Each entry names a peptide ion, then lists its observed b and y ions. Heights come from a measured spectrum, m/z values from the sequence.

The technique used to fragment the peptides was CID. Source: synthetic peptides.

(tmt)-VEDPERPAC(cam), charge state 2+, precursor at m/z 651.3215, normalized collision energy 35
329.239	3	b1
347.138	2	y3
458.281	5	b2
478.256	7	b6²⁺
503.239	4	y4
526.782	1	b7²⁺
562.301	4	b8²⁺
573.308	100	b3
632.282	4	y5
670.361	2	b4
729.335	90	y6
799.404	5	b5
844.362	3	y7
955.505	1	b6
973.404	2	y8

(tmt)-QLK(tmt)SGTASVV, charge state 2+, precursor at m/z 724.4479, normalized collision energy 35
358.229	5	b1
471.313	3	b2
476.271	3	y5
486.816	3	b5²⁺
537.340	16	b6²⁺
545.837	2	y9²⁺
572.858	30	b7²⁺
616.374	100	b8²⁺
620.325	2	y7
665.908	66	b9²⁺
828.571	4	b3
915.603	2	b4
972.624	3	b5
977.583	4	y8
1073.672	2	b6
1090.667	5	y9
1144.709	1	b7

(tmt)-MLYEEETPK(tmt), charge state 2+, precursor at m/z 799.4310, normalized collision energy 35
361.211	30	b1
376.276	25	y1
473.328	100	y2
474.295	43	b2
574.376	36	y3
637.358	35	b3
703.419	28	y4
766.401	40	b4
832.461	30	y5
895.443	35	b5
961.504	29	y6
1024.486	48	b6
1124.567	41	y7
1125.534	69	b7
1222.586	1	b8
1237.651	30	y8

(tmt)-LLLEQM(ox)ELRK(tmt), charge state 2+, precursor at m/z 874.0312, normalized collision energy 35
376.276	100	y1
645.461	50	y3
698.465	50	b4
702.908	50	y9²⁺
774.503	25	y4

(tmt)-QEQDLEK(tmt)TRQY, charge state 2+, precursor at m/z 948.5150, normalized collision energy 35
358.229	9	b1
462.777	2	y5²⁺
466.241	2	y3
487.271	15	b2
567.289	6	y4
583.840	24	y7²⁺
615.330	9	b3
641.354	2	y8²⁺
665.374	4	b7²⁺
705.383	11	y9²⁺
715.898	3	b8²⁺
730.357	100	b4
769.904	6	y10²⁺
793.949	35	b9²⁺
843.441	23	b5
857.978	21	b10²⁺
924.546	35	y5
972.484	25	b6
1053.589	10	y6
1166.673	94	y7
1281.700	9	y8
1329.741	6	b7
1409.759	12	y9
1430.789	2	b8
1538.801	10	y10

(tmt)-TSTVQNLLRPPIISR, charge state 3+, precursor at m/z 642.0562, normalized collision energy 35
244.663	4	y4²⁺
262.151	1	y2
331.218	7	b1
341.716	8	y6²⁺
375.235	3	y3
418.250	4	b2
419.767	3	y7²⁺
476.309	5	y8²⁺
488.319	5	y4
519.298	18	b3
532.851	8	y9²⁺
585.372	12	y5
589.872	10	y10²⁺
618.366	41	b4
621.872	95	b9²⁺
653.901	3	y11²⁺
670.398	4	b10²⁺
682.425	100	y6
703.436	10	y12²⁺
718.925	1	b11²⁺
746.425	21	b5
753.959	15	y13²⁺
775.467	66	b12²⁺
797.475	42	y14²⁺
832.009	59	b13²⁺
838.526	1	y7
860.468	30	b6
875.525	70	b14²⁺
951.610	1	y8
973.552	14	b7
1086.636	8	b8
1242.737	3	b9

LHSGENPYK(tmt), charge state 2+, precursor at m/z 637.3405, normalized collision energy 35
251.150	79	b2
338.182	19	b3
376.276	49	y1
395.204	5	b4
512.269	7	y7²⁺
524.246	30	b5
539.339	14	y2
580.799	37	y8²⁺
750.435	42	y4
879.477	5	y5
898.405	9	b8
936.499	30	y6
1023.531	100	y7

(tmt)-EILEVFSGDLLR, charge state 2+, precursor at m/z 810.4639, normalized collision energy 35
288.203	4	y2
330.687	2	y6²⁺
359.213	67	b1
401.287	60	y3
453.756	1	y8²⁺
472.297	52	b2
516.314	6	y4
573.336	14	y5
574.819	8	y10²⁺
585.381	37	b3
631.361	3	y11²⁺
660.367	22	y6
714.424	100	b4
813.492	21	b5
906.504	46	y8
960.560	27	b6
1035.547	40	y9
1047.592	14	b7
1104.614	6	b8
1148.631	85	y10
1219.641	87	b9
1261.715	75	y11
1332.725	22	b10
1445.809	20	b11

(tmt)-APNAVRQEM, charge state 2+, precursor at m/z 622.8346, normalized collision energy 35
301.207	36	b1
398.260	2	b2
407.159	1	y3
419.758	30	b6²⁺
472.735	3	y8²⁺
483.788	12	b7²⁺
512.303	7	b3
548.309	78	b8²⁺
563.261	7	y4
583.340	19	b4
662.329	4	y5
682.409	26	b5
733.366	6	y6
838.510	5	b6
847.409	4	y7
944.462	100	y8
966.568	1	b7

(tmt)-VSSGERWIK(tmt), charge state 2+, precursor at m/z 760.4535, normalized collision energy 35
329.239	37	b1
376.276	100	y1
416.271	43	b2
423.238	20	b6²⁺
480.795	4	y5²⁺
489.360	37	y2
503.303	12	b3
509.306	10	y6²⁺
516.277	12	b7²⁺
552.822	18	y7²⁺
572.819	33	b8²⁺
596.338	10	y8²⁺
675.439	61	y3
689.367	71	b5
831.540	73	y4
845.468	41	b6
960.583	10	y5
1017.604	20	y6
1031.547	20	b7
1104.636	12	y7
1144.631	51	b8
1191.668	63	y8